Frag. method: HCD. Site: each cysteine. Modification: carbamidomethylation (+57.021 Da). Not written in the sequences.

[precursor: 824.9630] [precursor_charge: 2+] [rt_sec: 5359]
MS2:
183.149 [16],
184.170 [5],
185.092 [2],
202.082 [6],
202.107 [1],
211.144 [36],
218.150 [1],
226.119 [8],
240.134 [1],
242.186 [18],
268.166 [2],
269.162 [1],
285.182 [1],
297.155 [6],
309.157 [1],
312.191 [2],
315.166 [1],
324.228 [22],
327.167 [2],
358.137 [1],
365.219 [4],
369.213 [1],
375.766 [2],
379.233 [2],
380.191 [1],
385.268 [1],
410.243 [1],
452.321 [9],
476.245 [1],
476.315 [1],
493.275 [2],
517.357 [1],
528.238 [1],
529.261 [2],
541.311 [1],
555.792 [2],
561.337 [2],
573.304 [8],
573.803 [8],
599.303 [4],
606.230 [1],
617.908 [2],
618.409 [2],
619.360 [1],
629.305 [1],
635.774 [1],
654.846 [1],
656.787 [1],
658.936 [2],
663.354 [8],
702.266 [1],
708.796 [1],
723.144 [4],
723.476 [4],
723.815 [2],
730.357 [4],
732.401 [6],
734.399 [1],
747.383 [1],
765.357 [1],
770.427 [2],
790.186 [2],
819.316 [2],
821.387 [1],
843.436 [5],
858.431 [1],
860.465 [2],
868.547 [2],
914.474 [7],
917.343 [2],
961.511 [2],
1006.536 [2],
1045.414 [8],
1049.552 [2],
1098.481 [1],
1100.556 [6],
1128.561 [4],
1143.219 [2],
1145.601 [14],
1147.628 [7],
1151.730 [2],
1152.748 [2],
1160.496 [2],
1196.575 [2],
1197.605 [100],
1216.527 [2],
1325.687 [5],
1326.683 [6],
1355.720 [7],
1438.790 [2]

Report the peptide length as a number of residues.
Its length is 14 residues.

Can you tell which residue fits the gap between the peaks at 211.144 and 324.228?
The difference is 113.084, which corresponds to leucine or isoleucine (L/I), residue mass 113.084.

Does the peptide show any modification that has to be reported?
No, there is none to report.

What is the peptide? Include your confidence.
PLLKPWALTFSYGR
Confidence: very strong, 99%
Alternative assignments: none close

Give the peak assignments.
1197.605: y10 | 211.144: b2 | 324.228: b3 | 242.186: int LK | 183.149: a2 | 452.321: b4 | 663.354: y11++ | 914.474: y8 | 1100.556: y9 | 843.436: y7 | 599.303: y10++ | 730.357: y6 | 1438.790: y12 | 629.305: y5 | 654.846: y11-NH3++

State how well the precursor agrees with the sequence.
Theoretical m/z = 824.9641, thus error = -1.4 ppm.

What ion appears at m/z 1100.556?
Peak m/z 1100.556 -> y9: the last 9 residues (WALTFSYGR), charge 1+.